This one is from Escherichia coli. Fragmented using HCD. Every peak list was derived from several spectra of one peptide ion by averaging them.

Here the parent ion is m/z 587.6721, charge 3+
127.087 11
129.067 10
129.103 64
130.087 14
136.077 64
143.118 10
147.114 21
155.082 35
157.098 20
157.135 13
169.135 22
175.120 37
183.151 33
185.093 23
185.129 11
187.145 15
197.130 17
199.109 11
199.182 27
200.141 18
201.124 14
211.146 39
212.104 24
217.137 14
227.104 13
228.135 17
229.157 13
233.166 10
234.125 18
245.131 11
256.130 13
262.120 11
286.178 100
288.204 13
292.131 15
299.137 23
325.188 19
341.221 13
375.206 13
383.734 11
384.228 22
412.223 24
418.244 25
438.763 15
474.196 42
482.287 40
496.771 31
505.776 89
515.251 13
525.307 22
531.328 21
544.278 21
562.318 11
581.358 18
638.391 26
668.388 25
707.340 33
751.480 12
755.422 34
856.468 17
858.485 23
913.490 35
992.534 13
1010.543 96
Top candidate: SPNILLIPGTSSVGHLR
Reliability: near certain, 99%
Modified residues: none | Intensity explained: 42% | Cleavages seen: 14 of 16
Labelled peaks:
- 175.120: y1
- 288.204: y2
- 482.287: y4
- 581.358: y5
- 668.388: y6
- 755.422: y7
- 856.468: y8
- 913.490: y9
- 1010.543: y10
- 505.776: y10^2
- 562.318: y11^2
- 185.093: b2
- 299.137: b3
- 412.223: b4
- 525.307: b5
- 638.391: b6
- 751.480: b7
- 992.534: y10-18
- 496.771: y10-18^2
- 157.098: a2
- 384.228: a4
- 256.130: int PGT
- 325.188: int PNI
- 341.221: int NIL